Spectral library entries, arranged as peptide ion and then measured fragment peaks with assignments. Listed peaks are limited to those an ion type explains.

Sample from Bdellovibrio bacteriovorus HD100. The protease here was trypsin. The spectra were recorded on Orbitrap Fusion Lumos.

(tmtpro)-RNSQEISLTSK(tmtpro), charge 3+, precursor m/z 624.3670
[
(560.305,100%) [b7^2]
(460.249,99%) [b5^2]
(639.400,91%) [y3]
(451.319,90%) [y1]
(538.352,62%) [y2]
(667.376,46%) [b9^2]
(305.214,41%) [intact tag]
(839.515,38%) [y5]
(551.300,37%) [b7-18^2]
(616.848,37%) [b8^2]
(919.489,36%) [b5]
(516.791,29%) [b6^2]
(618.361,29%) [prec-18^3]
(1119.606,25%) [b7]
(658.369,23%) [b9-18^2]
]
Confidence: very high

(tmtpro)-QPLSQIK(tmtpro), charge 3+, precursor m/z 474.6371
[
(433.272,100%) [b1]
(451.319,47%) [y1]
(564.403,19%) [y2]
(643.409,8%) [b3]
(779.494,8%) [y4]
(305.214,6%) [intact tag]
(405.278,6%) [a1]
(712.430,5%) [b4-18]
(183.149,5%) [int PL-28]
(675.435,5%) [y3-17]
(730.441,4%) [b4]
(858.499,4%) [b5]
(216.098,4%) [int SQ]
(692.463,3%) [y3]
(280.165,3%) [int PLS-18]
(615.413,3%) [a3]
(530.325,2%) [b2]
(298.175,2%) [int PLS]
(840.486,2%) [b5-18]
(211.143,2%) [int PL]
(762.468,1%) [y4-17]
]
Confidence: very high

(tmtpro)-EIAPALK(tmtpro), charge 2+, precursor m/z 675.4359
[
(732.493,100%) [y4]
(618.377,69%) [b3]
(434.257,52%) [b1]
(547.340,45%) [b2]
(803.530,32%) [y5]
(451.319,31%) [y1]
(564.403,20%) [y2]
(786.467,19%) [b5]
(899.551,15%) [b6]
(916.615,13%) [y6]
(305.214,9%) [intact tag]
(590.383,9%) [a3]
(406.262,8%) [a1]
(519.346,8%) [a2]
(635.441,6%) [y3]
(666.430,4%) [prec-18^2]
(715.430,3%) [b4]
(758.472,3%) [a5]
(871.557,2%) [a6]
]
Confidence: very high

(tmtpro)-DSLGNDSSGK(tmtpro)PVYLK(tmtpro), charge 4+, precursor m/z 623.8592
[
(392.245,100%) [a1]
(451.318,67%) [y1]
(305.214,51%) [intact tag]
(727.465,50%) [y3]
(620.356,40%) [b3]
(507.272,37%) [b2]
(923.586,35%) [y5]
(564.403,34%) [y2]
(677.380,33%) [b4]
(785.419,31%) [b10^2]
]
Confidence: very high

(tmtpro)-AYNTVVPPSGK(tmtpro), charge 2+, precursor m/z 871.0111
[
(789.476,100%) [y5]
(853.475,42%) [b5]
(953.540,34%) [b6 isotope]
(952.544,29%) [b6]
(376.250,18%) [b1]
(754.404,18%) [b4]
(692.422,15%) [y4]
(825.476,13%) [a5]
(539.314,11%) [b2]
(595.367,11%) [y3]
(451.320,8%) [y1]
]
Confidence: very high